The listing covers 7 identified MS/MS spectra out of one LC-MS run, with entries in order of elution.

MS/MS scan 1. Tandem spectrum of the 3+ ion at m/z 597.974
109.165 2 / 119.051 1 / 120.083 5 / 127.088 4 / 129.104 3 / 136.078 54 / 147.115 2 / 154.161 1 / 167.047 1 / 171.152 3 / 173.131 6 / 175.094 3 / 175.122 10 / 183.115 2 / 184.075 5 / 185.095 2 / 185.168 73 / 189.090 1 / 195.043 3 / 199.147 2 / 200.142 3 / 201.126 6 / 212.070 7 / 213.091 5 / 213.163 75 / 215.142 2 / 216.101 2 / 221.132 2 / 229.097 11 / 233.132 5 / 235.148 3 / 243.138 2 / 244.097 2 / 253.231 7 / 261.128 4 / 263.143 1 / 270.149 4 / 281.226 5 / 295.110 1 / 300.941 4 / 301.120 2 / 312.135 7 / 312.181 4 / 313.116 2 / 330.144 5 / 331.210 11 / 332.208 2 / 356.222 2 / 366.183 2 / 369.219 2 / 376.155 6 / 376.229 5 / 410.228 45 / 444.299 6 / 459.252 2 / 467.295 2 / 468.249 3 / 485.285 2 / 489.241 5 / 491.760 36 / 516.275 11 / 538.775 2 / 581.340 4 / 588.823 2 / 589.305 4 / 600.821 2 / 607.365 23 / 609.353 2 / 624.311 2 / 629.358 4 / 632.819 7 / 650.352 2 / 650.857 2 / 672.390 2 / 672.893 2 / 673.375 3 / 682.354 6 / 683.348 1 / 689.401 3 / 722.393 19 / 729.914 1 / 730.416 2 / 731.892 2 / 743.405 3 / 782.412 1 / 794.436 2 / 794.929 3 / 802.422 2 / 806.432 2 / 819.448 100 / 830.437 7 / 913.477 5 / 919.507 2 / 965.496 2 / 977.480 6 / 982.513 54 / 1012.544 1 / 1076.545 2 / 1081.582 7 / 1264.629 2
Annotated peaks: y1 175.122 | y2 312.181 | y3 459.252 | y4 516.275 | y5 629.358 | y6 743.405 | y7 830.437 | y8 977.480 | y8^2+ 489.241 | y9 1076.545 | y9^2+ 538.775 | y10^2+ 589.305 | y11 1264.629 | y11^2+ 632.819 | y12^2+ 682.354 | y13^2+ 731.892 | y14^2+ 782.412 | b2 229.097 | b3 330.144 | y8-CH4SO 913.477 | y9-CH4SO 1012.544 | y11-CH4SO^2+ 600.821 | y11-NH3^2+ 624.311 | y12-CH4SO^2+ 650.352 | b2-NH3 212.070 | b3-H2O 312.135 | b3-NH3 313.116 | imm F 120.083 | y12-CH4SO^2+ isotope 650.857
Ranking: {"NNTVVSTVM[Oxidation]SNLGFHR": 0.90}
PTMs: oxidation on M9 | Intensity explained: 16% | Neutral mass: 1790.900 Da
Another precursor seems to contribute: IVYPDYIGVR/2 at m/z 597.84, with b2 213.163 | b3 376.229 | y4 444.299 | y5 607.365 | y6 722.393 | y7 819.448 | y8 982.513 | y9 1081.582

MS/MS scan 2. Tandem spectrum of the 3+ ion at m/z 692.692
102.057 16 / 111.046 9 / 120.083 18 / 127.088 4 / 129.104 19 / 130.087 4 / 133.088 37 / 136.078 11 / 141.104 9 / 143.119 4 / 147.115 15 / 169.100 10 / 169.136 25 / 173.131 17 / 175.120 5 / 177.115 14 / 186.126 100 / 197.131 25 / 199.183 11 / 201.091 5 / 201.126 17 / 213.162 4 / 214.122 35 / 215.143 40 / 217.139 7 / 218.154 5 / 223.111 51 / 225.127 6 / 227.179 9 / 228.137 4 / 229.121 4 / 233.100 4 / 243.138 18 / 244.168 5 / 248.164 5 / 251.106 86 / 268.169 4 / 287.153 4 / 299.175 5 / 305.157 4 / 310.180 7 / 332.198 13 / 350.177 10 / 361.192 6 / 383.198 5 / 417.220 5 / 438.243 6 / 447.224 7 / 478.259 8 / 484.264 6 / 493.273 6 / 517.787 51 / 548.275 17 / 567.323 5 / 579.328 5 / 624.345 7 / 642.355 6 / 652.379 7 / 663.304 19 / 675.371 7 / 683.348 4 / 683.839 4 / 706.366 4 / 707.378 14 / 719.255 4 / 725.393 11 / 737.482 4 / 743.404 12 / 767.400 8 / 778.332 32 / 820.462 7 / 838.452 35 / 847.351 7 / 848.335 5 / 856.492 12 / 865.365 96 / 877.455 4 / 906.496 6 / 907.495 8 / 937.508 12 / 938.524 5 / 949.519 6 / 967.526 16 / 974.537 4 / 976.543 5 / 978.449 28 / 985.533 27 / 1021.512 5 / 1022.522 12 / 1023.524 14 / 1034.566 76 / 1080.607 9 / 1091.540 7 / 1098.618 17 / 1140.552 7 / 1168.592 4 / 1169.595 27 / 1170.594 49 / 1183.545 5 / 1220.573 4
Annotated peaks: y1 147.115 | y2 218.154 | y3 332.198 | y4 447.224 | y5 548.275 | y6 663.304 | y7 778.332 | y8 865.365 | y9 978.449 | y10 1091.540 | y11 1220.573 | y14^2+ 767.400 | b2 243.138 | b6 642.355 | b7 743.404 | b8 856.492 | b9 985.533 | b9^2+ 493.273 | b10 1098.618 | b13^2+ 707.378 | y1-H2O 129.104 | y1-NH3 130.087 | y2-NH3 201.126 | y8-H2O 847.351 | y8-NH3 848.335 | b2-H2O 225.127 | b6-H2O 624.345 | b7-H2O 725.393 | b9-H2O 967.526 | b9-H2O^2+ 484.264 | b10-H2O 1080.607 | a1 102.057 | a2 215.143
Ranking: {"EIGDKVTIELLSDDTDNAK": 0.99}
PTMs: none | Intensity explained: 35% | Neutral mass: 2075.054 Da
Another precursor seems to contribute: NVFDSLEVTETK/2 at m/z 691.35, with b2 214.122 | y2 248.164 | b3 361.192 | y4 478.259 | y8 906.496 | y10 1168.592

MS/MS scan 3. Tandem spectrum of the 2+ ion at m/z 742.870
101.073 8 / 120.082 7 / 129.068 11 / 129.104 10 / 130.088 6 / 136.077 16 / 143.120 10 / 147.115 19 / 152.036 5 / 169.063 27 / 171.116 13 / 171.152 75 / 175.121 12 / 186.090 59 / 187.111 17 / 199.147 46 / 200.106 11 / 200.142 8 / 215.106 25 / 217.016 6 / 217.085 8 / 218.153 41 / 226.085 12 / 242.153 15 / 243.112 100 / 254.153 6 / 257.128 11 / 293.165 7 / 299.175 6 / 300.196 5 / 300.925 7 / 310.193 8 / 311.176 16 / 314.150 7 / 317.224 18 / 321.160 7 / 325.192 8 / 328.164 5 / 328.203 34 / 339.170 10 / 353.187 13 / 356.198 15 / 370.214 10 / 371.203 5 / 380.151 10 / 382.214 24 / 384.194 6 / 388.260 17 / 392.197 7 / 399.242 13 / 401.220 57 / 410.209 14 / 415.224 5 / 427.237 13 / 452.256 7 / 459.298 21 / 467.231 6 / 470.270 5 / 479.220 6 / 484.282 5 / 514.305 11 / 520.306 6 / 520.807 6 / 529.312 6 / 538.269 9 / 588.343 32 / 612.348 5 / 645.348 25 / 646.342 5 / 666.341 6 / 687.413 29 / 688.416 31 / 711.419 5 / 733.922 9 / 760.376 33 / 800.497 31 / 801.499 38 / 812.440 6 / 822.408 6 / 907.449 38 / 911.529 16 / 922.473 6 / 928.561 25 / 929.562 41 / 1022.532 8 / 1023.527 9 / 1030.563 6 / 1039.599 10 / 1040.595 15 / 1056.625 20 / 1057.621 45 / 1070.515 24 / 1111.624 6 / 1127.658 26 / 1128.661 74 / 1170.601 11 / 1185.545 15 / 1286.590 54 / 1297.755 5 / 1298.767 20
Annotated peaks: y1 175.121 | y3 401.220 | y4 514.305 | y5 645.348 | y6 760.376 | y7 907.449 | y8 1070.515 | y9 1185.545 | y10 1286.590 | b2 199.147 | b3 300.196 | b4 415.224 | y3-NH3 384.194 | a2 171.152 | int. TDY 380.151 | int. VTDY 479.220 | imm F 120.082 | imm Y 136.077
Ranking: {"VVTDYFDMIPER": 0.99}
PTMs: none | Intensity explained: 25% | Neutral mass: 1483.725 Da

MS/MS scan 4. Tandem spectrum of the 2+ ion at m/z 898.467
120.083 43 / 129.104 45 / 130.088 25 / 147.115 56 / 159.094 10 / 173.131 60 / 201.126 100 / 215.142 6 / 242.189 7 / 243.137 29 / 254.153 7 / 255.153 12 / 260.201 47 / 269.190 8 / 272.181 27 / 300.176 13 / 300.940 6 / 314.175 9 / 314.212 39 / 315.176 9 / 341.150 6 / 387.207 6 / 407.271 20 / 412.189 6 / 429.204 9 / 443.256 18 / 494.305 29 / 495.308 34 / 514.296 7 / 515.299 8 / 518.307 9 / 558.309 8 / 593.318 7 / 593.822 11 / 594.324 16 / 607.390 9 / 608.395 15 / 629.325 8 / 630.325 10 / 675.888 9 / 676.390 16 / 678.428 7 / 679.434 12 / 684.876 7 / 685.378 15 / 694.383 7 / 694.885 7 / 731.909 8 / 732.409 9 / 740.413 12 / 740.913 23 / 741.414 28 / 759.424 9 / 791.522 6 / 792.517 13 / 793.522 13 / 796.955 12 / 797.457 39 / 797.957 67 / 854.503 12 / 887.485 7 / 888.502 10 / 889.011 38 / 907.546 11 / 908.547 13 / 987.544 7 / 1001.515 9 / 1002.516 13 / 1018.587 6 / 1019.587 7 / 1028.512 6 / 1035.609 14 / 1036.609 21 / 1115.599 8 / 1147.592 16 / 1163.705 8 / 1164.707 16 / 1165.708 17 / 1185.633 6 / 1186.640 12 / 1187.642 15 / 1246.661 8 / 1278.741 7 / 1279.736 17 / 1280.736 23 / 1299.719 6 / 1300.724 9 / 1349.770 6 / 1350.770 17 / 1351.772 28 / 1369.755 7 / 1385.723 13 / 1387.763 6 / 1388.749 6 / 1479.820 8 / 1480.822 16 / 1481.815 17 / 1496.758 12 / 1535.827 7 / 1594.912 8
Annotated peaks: y1 147.115 | y10 1147.592 | y11 1246.661 | y13 1496.758 | b2 300.176 | b3 387.207 | y1-H2O 129.104 | y1-NH3 130.088 | a2 272.181 | imm W 159.094
Ranking: {"WLSYVC[Carbamidomethyl]DQIISNAVK": 0.90}
PTMs: carbamidomethylation on C6 | Intensity explained: 14% | Neutral mass: 1794.919 Da

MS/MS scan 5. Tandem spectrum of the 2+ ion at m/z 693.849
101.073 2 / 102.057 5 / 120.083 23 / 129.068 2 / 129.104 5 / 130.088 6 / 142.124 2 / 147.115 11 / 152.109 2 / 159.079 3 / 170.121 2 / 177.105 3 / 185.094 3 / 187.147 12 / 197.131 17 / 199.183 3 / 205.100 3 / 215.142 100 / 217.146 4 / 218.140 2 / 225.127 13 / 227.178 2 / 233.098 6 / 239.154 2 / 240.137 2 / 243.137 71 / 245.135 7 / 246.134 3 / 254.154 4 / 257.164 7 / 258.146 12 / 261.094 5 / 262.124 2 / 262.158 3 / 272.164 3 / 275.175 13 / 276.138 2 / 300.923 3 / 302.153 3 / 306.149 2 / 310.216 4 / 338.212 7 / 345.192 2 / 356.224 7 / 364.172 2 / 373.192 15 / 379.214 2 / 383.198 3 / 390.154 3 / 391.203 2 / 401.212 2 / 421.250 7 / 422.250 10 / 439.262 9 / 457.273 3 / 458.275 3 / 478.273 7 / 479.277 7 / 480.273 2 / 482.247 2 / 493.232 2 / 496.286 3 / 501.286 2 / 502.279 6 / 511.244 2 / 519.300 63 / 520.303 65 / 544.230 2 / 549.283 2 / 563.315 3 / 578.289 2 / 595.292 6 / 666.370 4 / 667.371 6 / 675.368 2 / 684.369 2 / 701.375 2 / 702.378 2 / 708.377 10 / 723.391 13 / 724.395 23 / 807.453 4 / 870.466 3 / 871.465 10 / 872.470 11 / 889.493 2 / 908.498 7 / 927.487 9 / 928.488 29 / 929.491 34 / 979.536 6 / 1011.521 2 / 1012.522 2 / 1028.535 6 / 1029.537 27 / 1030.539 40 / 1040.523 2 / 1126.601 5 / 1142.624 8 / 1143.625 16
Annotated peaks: y3 379.214 | y5 595.292 | y6 708.377 | y7 807.453 | y8 908.498 | y9 979.536 | y10 1126.601 | b2 261.094 | b3-H2O 390.154 | a1 102.057 | a2 233.098 | imm F 120.083
Ranking: {"EMFATVLSEFGR": 0.90}
PTMs: none | Intensity explained: 9% | Neutral mass: 1385.683 Da
Another precursor seems to contribute: ELLTGFGFPFQK/2 at m/z 692.38, with y1 147.115 | b2 243.137 | y2 275.175 | b3 356.224 | b4 457.273 | y4 519.300 | y5 666.370 | y6 723.391 | y7 870.466 | y8 927.487 | y9 1028.535

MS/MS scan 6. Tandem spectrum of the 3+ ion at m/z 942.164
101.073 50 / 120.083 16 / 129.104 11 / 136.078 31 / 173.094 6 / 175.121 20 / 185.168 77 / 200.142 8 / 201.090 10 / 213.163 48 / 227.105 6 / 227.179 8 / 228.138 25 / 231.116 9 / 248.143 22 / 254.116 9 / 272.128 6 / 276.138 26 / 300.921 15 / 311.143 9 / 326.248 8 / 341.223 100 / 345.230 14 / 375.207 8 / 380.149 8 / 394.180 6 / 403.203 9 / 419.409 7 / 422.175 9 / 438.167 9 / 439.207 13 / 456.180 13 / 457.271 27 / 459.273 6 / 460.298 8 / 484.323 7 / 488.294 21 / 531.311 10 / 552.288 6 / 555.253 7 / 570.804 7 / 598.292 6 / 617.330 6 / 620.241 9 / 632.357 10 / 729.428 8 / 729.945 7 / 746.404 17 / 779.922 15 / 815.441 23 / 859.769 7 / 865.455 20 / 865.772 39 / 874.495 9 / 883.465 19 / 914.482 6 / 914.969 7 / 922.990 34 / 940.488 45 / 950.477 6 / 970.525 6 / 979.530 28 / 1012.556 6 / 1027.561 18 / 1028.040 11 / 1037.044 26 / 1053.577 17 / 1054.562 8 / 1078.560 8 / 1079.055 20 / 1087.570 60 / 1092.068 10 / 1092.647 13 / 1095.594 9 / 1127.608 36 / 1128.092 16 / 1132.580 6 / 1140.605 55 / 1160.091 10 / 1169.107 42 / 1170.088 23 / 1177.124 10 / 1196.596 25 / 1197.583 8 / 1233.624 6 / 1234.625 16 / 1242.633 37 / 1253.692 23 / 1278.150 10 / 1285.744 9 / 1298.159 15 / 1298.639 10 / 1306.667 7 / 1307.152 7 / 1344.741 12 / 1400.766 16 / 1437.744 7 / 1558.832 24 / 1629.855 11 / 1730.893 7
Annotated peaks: y1 175.121 | y3 345.230 | y4 531.311 | y5 632.357 | y6 746.404 | y7 883.465 | y8 940.488 | y9 1053.577 | y10 1140.605 | y10^2+ 570.804 | y11 1253.692 | y12 1400.766 | y14 1558.832 | y14^2+ 779.922 | y15^2+ 815.441 | y17^2+ 922.990 | y18^2+ 979.530 | y19^2+ 1037.044 | y20^2+ 1087.570 | y21^2+ 1169.107 | y22^2+ 1242.633 | y23^2+ 1306.667 | b2 213.163 | b3 341.223 | b4 488.294 | y7-H2O 865.455 | y18-H2O^2+ 970.525 | y19-H2O^2+ 1028.040 | y20-H2O^2+ 1078.560 | y20-NH3^2+ 1079.055 | y21-H2O^2+ 1160.091 | y22-H2O^2+ 1233.624 | y23-NH3^2+ 1298.159 | a2 185.168 | a4 460.298 | int. TA 173.094 | int. VQ-CO 200.142 | int. VQ 228.138 | int. QF-CO 248.143 | int. QF 276.138 | int. FY 311.143 | int. VQF 375.207 | int. YTD 380.149 | int. QFY 439.207 | imm Q 101.073 | imm F 120.083 | imm Y 136.078
Ranking: {"LVQFYTDLNTAGTFISLGHNTWGLR": 0.99}
PTMs: none | Intensity explained: 66% | Neutral mass: 2823.470 Da

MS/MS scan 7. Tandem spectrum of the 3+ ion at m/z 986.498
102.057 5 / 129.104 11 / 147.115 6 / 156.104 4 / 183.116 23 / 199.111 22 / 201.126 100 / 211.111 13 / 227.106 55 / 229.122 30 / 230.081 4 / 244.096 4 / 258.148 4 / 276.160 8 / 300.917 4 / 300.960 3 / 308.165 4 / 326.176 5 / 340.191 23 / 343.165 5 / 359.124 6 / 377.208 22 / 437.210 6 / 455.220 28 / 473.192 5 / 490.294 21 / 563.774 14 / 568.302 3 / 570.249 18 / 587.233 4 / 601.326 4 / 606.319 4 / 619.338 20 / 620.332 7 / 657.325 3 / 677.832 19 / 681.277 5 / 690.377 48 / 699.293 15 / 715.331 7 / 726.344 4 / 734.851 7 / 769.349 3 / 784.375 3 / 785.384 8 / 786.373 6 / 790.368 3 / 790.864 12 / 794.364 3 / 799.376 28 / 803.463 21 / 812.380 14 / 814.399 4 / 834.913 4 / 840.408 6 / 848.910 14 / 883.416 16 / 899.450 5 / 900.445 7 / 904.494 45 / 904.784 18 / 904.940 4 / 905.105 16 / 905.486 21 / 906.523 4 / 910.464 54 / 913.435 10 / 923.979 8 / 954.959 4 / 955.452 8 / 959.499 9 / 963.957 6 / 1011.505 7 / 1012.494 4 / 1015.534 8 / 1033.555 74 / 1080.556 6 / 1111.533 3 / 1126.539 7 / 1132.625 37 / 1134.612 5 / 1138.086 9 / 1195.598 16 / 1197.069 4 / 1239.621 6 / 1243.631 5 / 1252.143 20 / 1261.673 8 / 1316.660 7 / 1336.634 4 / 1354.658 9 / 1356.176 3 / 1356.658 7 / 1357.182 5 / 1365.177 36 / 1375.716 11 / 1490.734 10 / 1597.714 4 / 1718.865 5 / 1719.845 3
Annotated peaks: y1 147.115 | y2 276.160 | y3 377.208 | y4 490.294 | y5 619.338 | y6 690.377 | y7 803.463 | y9 1033.555 | y10 1132.625 | y11 1261.673 | y12 1375.716 | y13 1490.734 | y15 1718.865 | y16^2+ 923.979 | y17^2+ 959.499 | y19^2+ 1080.556 | y20^2+ 1138.086 | y21^2+ 1195.598 | y22^2+ 1252.143 | y23^2+ 1316.660 | y24^2+ 1365.177 | y24^3+ 910.464 | b2 229.122 | b3 326.176 | b4 455.220 | b5 568.302 | b10 1111.533 | b11 1239.621 | b12 1354.658 | b12^2+ 677.832 | b15^2+ 848.910 | b16^2+ 913.435 | y1-H2O 129.104 | y2-H2O 258.148 | y5-H2O 601.326 | y22-NH3^2+ 1243.631 | y24-H2O^2+ 1356.176 | b2-H2O 211.111 | b3-H2O 308.165 | b4-H2O 437.210 | b12-H2O 1336.634 | a1 102.057 | a2 201.126 | int. PE-CO 199.111 | int. PE 227.106 | int. DN 230.081 | int. NE 244.096 | int. PEL 340.191 | int. IDN 343.165 | int. DNE 359.124 | int. ELDD 473.192 | int. PELDD 570.249 | int. PELDDE 699.293
Ranking: {"EVPELDDELAKDIDNEVETLAELTEK": 0.99}
PTMs: none | Intensity explained: 70% | Neutral mass: 2956.472 Da

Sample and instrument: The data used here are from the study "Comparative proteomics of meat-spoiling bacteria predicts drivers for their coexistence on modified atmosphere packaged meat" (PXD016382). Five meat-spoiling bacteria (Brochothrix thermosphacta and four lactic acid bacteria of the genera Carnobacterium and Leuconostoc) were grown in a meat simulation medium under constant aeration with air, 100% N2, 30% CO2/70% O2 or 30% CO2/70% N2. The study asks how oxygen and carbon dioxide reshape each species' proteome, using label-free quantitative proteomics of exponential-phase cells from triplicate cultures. Conditions of this sample: material: bacterial cells; medium: meat simulation medium; time: exponential growth phase. Digestion: trypsin. MS instrument: Q Exactive HF-X | fragmentation: HCD.